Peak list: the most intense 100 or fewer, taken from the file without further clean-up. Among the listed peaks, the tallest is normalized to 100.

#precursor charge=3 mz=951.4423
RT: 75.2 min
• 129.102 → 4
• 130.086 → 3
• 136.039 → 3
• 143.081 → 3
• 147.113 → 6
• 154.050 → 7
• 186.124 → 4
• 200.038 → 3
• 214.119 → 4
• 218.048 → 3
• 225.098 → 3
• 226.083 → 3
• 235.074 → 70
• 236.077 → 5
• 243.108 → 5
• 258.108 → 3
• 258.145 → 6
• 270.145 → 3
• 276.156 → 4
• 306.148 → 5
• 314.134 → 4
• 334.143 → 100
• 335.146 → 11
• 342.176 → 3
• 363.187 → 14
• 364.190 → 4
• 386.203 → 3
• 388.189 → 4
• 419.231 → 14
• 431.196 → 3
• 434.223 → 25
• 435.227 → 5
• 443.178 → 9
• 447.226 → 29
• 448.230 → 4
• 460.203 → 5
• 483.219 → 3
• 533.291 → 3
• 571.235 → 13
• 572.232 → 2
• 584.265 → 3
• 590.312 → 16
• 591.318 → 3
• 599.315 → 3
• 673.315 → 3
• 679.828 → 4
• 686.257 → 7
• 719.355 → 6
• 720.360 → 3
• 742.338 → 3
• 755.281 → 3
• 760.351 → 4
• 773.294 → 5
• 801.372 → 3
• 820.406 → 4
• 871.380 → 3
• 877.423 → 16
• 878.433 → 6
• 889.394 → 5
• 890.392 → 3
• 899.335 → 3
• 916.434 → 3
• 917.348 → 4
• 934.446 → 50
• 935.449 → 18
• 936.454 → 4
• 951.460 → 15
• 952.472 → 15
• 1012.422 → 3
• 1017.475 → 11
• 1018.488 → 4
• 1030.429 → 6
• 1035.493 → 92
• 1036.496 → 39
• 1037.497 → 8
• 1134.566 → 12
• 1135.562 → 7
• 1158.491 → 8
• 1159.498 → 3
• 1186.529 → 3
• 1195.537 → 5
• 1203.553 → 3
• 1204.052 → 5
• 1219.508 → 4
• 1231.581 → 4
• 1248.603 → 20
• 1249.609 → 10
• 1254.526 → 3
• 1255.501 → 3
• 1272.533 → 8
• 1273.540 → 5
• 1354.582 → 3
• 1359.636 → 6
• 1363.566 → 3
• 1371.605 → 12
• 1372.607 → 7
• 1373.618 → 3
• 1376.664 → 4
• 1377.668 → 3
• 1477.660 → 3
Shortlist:
* SM(ox)VLPSEEQN(deam)SSGLQNVTGGTEGVASEK	80%
* SM(ox)VLPSEEQ(deam)NSSGLQNVTGGTEGVASEK	20%
These differ only in where the modification sits.
Protein's organism: Marchantia polymorpha
Assigned peaks (top candidate):
147.113: y1+
276.156: y2+
363.187: y3+
434.223: y4+
533.291: y5+
590.312: y6+
719.355: y7+
820.406: y8+
877.423: y9+
934.446: y10+
1035.493: y11+
1134.566: y12+
1248.603: y13+
1376.664: y14+
1203.553: y24++
235.074: b2+
334.143: b3+
447.226: b4+
760.351: b7+
889.394: b8+
1219.508: b11+
1363.566: b13+
129.102: y1-H2O+
130.086: y1-NH3+
258.145: y2-H2O+
916.434: y10-H2O+
1017.475: y11-H2O+
1231.581: y13-NH3+
1359.636: y14-NH3+
679.828: y14-H2O++
270.145: b3-CH4SO+
742.338: b7-H2O+
871.380: b8-H2O+
306.148: a3+
419.231: a4+
186.124: int(NV-CO)
214.119: int(NV)
243.108: int(QN)
258.108: int(EQ)
314.134: int(PSE)
342.176: int(QNV)
386.203: int(SGLQ)
443.178: int(PSEE)
571.235: int(PSEEQ)
686.257: int(PSEEQN(deam))
236.077: b2+ M+1
335.146: b3+ M+1
364.190: y3+ M+1
435.227: y4+ M+1
448.230: b4+ M+1
591.318: y6+ M+1
720.360: y7+ M+1
878.433: y9+ M+1
890.392: b8+ M+1
935.449: y10+ M+1
936.454: y10+ M+2
1036.496: y11+ M+1
1037.497: y11+ M+2
1135.562: y12+ M+1
1204.052: y24++ M+1
1249.609: y13+ M+1
1377.668: y14+ M+1

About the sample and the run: The specimen is from Marchantia polymorpha. Digest: trypsin. The spectra come from Orbitrap Exploris 480, and fragmentation was by HCD.